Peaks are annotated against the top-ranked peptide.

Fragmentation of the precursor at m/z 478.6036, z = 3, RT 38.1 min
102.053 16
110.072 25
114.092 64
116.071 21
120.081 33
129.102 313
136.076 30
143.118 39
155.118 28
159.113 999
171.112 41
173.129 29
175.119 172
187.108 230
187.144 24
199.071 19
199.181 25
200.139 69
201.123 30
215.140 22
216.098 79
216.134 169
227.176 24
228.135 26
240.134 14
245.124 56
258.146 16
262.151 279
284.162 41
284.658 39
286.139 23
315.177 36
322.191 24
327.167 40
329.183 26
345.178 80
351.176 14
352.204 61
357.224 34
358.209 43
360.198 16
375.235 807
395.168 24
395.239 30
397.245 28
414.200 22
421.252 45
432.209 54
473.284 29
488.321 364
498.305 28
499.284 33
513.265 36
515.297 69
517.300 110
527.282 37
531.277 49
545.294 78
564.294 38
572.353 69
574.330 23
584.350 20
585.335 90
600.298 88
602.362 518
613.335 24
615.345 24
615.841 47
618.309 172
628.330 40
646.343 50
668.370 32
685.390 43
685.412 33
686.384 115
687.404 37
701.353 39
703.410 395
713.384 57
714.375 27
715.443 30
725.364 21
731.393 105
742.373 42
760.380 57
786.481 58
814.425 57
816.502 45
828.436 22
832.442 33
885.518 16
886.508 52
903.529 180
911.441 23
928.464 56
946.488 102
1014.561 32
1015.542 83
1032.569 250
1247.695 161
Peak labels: 175.119 y1 +R, 262.151 y2 +S, 375.235 y3 +L, 488.321 y4 +I, 602.362 y5 +N, 703.410 y6 +T, 816.502 y7 +I, 903.529 y8 +S, 1032.569 y9 +E, 1247.695 y11 +SK, 187.108 b2 +SV, 531.277 b5 +SKE, 618.309 b6 +S, 731.393 b7 +I, 832.442 b8 +T, 946.488 b9 +N, 245.124 y2-NH3, 357.224 y3-H2O, 358.209 y3-NH3, 584.350 y5-H2O, 585.335 y5-NH3, 686.384 y6-NH3, 885.518 y8-H2O, 886.508 y8-NH3, 1014.561 y9-H2O, 1015.542 y9-NH3, 615.345 y11-H2O++, 615.841 y11-NH3++, 513.265 b5-H2O, 600.298 b6-H2O, 713.384 b7-H2O, 814.425 b8-H2O, 159.113 a2, 173.129 internal SI-CO, 187.144 internal IT-CO, 199.181 internal IL-CO, 200.139 internal NI-CO, 201.123 internal SI, 215.140 internal IT, 216.098 internal TN, 216.134 internal SK, 227.176 internal IL, 228.135 internal NI, 240.134 internal KE-H2O, 258.146 internal KE, 327.167 internal SKE-H2O, 329.183 internal ITN, 345.178 internal SKE, 432.209 internal SKES
Peptide candidates:
* SVSKESITNILSR | firm, 99%
Modified residues: none
Chemical formula: C60H108N18O22
Theoretical neutral mass: 1432.7886 Da
Matched intensity: 75%
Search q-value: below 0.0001
Protein match: diacylglycerol O-acyltransferase (SMACR_04324, A0A8S9A6D7)
Organism: Sordaria macrospora
Precursor neutral mass: 1432.789 Da
Probably co-isolated: AVTIVIGGAR, 2+, precursor 478.80. Ions: 171.112 b2, 360.198 y4, 473.284 y5, 572.353 y6, 786.481 y8

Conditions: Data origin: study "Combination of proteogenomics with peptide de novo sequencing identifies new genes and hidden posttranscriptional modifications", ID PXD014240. The origin of the sample is Sordaria macrospora. Sample details: strain: R19027 (wild type); genotype: wild type; genome: PRJNA391581; material: mycelium; time: 7 days; medium: BMM liquid medium; method: trypsin digestion, pH 8. The enzyme used for digestion was trypsin.